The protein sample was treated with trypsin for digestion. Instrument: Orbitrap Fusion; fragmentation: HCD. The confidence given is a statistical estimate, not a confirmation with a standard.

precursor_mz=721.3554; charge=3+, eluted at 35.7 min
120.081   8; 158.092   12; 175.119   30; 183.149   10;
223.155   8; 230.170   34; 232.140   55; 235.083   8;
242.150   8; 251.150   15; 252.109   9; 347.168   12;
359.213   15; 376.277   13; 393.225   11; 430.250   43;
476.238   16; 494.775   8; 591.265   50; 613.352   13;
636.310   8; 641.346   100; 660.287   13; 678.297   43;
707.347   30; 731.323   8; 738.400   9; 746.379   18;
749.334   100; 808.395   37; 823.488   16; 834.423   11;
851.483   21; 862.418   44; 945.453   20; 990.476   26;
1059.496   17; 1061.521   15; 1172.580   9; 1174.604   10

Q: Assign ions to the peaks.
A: imm F (120.081) | y1-NH3 (158.092) | y1 (175.119) | tag ion (230.170) | internal LQ (242.150) | internal NH (252.109) | y3 (393.225) | b2 (476.238) | b3 (591.265) | y5 (636.310) | b4-H2O (660.287) | b4 (678.297) | y6 (707.347) | b5-H2O (731.323) | b5 (749.334) | y7 (808.395) | a6 (834.423) | b6 (862.418) | y8 (945.453) | b7 (990.476) | y9 (1059.496) | y10 (1172.580)

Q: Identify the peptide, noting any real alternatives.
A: {"[TMT6plex]-MDDSALQLNHTANEFAR": "very strong"}